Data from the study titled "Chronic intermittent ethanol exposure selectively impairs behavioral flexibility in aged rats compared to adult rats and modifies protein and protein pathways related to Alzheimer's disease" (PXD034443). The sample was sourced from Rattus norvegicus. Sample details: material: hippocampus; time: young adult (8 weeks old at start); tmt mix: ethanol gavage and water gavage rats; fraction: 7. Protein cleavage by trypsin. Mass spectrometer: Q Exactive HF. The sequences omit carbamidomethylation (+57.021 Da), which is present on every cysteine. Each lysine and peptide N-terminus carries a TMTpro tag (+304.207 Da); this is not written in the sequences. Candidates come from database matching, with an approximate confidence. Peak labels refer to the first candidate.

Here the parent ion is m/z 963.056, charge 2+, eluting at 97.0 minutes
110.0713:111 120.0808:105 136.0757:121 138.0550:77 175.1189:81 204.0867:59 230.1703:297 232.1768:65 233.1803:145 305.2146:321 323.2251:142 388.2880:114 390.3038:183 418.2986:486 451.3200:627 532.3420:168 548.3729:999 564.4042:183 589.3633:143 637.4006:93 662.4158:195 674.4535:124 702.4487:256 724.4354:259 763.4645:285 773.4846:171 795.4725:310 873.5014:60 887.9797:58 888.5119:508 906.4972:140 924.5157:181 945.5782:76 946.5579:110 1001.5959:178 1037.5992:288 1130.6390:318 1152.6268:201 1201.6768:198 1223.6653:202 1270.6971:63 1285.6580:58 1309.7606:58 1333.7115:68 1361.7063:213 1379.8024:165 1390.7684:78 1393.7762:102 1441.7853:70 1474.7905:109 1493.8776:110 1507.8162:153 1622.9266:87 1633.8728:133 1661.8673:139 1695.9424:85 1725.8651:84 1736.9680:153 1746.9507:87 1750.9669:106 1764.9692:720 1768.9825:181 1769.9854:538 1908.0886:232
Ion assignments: 451.3200 (y1); 564.4042 (y2); 724.4354 (y3); 795.4725 (y4); 924.5157 (y5); 1037.5992 (y6); 1152.6268 (y7); 1223.6653 (y8); 1393.7762 (y10); 1507.8162 (y11); 418.2986 (b1); 532.3420 (b2); 589.3633 (b3); 702.4487 (b4); 773.4846 (b5); 888.5119 (b6); 1001.5959 (b7); 1130.6390 (b8); 1201.6768 (b9); 1361.7063 (b10); 1474.7905 (b11); 906.4972 (y5-H2O); 390.3038 (a1); 674.4535 (a4); 1333.7115 (a10); 305.2146 (whole tag)
Possible sequences: {"LNGLADLEACIK": 0.99}
PTMs: only the fixed ones
Formula: C72[13C]14H147N17[15N]4O25S
Calculated mass: 1924.0949 Da
Cleavages seen: 11 of 11
Source protein: Prolyl endopeptidase-like (Prepl, Q5HZA6)
Location: 528-539
Taxon: Rattus norvegicus
Measured neutral mass: 1924.097 Da